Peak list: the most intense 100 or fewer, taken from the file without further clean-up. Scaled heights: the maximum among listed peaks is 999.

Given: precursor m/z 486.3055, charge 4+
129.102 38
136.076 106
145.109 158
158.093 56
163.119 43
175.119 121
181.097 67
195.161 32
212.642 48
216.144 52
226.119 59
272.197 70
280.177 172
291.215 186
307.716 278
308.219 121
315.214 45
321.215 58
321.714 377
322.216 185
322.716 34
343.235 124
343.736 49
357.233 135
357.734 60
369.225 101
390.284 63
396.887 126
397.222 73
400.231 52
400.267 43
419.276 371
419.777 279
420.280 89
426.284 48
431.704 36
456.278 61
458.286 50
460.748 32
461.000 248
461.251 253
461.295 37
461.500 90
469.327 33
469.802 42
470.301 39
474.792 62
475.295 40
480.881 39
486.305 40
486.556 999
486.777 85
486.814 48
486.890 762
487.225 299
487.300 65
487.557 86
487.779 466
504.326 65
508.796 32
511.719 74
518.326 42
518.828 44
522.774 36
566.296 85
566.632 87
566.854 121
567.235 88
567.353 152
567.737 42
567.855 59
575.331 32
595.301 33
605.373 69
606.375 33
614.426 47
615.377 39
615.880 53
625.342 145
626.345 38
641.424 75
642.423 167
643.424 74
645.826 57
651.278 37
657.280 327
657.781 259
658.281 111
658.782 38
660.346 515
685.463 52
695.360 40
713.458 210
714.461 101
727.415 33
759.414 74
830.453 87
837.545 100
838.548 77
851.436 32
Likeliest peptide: [+144.1021]-K[+144.1021]GPAAPPPTPVK[+144.1021]PPR
Assignment confidence: 99%
Alternative assignments: nothing close
Modifications: an iTRAQ 4-plex tag on the N-terminus, an iTRAQ 4-plex tag on K1 and an iTRAQ 4-plex tag on K12
Precursor mass error: +2.0 ppm
Backbone bonds with an ion: 9 of 14
Protein's organism: Homo sapiens
Precursor neutral mass: 1941.193 Da
Fragment assignments: 321.714 b4++, 419.276 y6++, 419.777 y6++ M+1, 713.458 b5+, 322.216 b4++ M+1, 642.423 b4+, 145.109 whole tag, 567.353 y9++ M+1, 357.233 b5++, 175.119 y1+, 566.854 y9++, 369.225 y3+, 714.461 b5+ M+1, 837.545 y6+, 420.280 y6++ M+2, 838.548 y6+ M+1, 641.424 y4+, 643.424 b4+ M+1, 357.734 b5++ M+1, 567.855 y9++ M+2, 226.119 int GPA, 321.215 y4++, 158.093 y1-NH3+, 615.880 y10++ M+1, 685.463 a5+, 614.426 a4+, 518.828 y8++ M+1, 469.802 y7++, 518.326 y8++, 486.305 parent++++, 615.377 y10++, 470.301 y7++ M+1, 322.716 b4++ M+2, 469.327 int PVK[+144.1021]

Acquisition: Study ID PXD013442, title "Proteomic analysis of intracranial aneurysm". The sample originates from Homo sapiens. Experimental condition: material: brain vessel tissue; groups in itraq mix: control and three intracranial aneurysm subgroups (pooled). The digest was prepared with trypsin. Mass spectrometer: LTQ Orbitrap. Fragmentation method: HCD.